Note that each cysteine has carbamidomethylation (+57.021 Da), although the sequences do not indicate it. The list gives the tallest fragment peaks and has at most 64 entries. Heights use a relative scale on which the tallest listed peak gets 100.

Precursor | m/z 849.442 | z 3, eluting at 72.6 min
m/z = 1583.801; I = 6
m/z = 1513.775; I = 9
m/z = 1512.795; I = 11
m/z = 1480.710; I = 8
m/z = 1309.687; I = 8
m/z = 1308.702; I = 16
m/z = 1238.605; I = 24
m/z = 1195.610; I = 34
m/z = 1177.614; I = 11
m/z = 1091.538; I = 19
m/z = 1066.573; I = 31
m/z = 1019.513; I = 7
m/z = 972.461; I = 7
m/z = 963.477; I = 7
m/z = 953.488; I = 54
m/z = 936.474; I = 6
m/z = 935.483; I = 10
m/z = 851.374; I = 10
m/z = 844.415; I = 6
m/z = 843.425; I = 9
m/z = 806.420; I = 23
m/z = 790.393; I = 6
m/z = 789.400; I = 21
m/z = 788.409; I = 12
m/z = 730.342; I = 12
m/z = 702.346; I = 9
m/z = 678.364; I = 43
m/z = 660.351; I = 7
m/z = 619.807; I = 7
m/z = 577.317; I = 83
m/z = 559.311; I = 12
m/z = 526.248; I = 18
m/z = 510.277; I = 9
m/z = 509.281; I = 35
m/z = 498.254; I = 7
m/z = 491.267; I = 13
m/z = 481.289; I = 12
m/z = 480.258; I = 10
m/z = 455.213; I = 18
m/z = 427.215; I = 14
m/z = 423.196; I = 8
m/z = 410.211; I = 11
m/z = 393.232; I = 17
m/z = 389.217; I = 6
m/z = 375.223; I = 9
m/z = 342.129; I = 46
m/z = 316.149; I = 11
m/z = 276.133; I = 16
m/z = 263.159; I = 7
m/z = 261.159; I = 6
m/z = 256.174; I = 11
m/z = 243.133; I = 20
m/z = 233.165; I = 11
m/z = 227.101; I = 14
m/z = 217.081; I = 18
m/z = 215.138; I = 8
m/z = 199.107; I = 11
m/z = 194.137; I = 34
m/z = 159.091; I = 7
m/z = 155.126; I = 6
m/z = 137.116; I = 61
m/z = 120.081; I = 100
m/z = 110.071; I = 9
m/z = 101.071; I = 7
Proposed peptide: GK[Label:13C(6)15N(2)]SEVPEDLAGFIELFQTPSHTK[Label:13C(6)15N(2)]
How sure: 0.99
Modifications: a heavy SILAC label on K2 and a heavy SILAC label on K23 | Theoretical neutral mass: 2545.3035 Da | Intensity explained: 89% | Bonds covered: 17 of 22 | Taxon: Homo sapiens | Measured neutral mass: 2545.304 Da | Residues whose order the peaks leave open: G1-K2, S3-E4, P6-L9
Matched peaks:
- 101.071: Imm-Q
- 110.071: Imm-H
- 120.081: Imm-F
- 137.116: y1-H2O+
- 155.126: y1+
- 194.137: b2+
- 199.107: int TP
- 215.138: int IE-CO
- 217.081: int SE
- 227.101: int PE
- 233.165: int FI-CO
- 243.133: int IE
- 256.174: y2+
- 261.159: int FI
- 263.159: b3-H2O+
- 276.133: int FQ
- 316.149: int SEV
- 342.129: int PED
- 375.223: y3-H2O+
- 389.217: int LFQ
- 393.232: y3+
- 410.211: b4+
- 423.196: int TPSH
- 455.213: int EVPE
- 480.258: y4+
- 491.267: b5-H2O+
- 509.281: b5+
- 526.248: int PEDLA
- 559.311: y5-H2O+
- 577.317: y5+
- 619.807: b12++
- 660.351: y6-H2O+
- 678.364: y6+
- 788.409: y7-H2O+
- 789.400: y7-NH3+
- 806.420: y7+
- 843.425: precursor-H2O+++
- 935.483: y8-H2O+
- 936.474: y8-NH3+
- 953.488: y8+
- 963.477: b9+
- 1019.513: y18++
- 1066.573: y9+
- 1091.538: b11+
- 1177.614: y10-H2O+
- 1195.610: y10+
- 1238.605: b12+
- 1308.702: y11+
- 1512.795: y13+
- 1583.801: y14+

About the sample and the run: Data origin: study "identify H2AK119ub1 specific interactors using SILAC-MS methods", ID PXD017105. The specimen is from Homo sapiens. Conditions of this sample: strain: HEK293T; material: nuclear extract pull-down; extract: mononucleosome pull-down, in-gel digest; bait: H2AK119ub1 mononucleosome and unmodified H2A mononucleosome mixed. Digested with trypsin. Acquired on Q Exactive with HCD.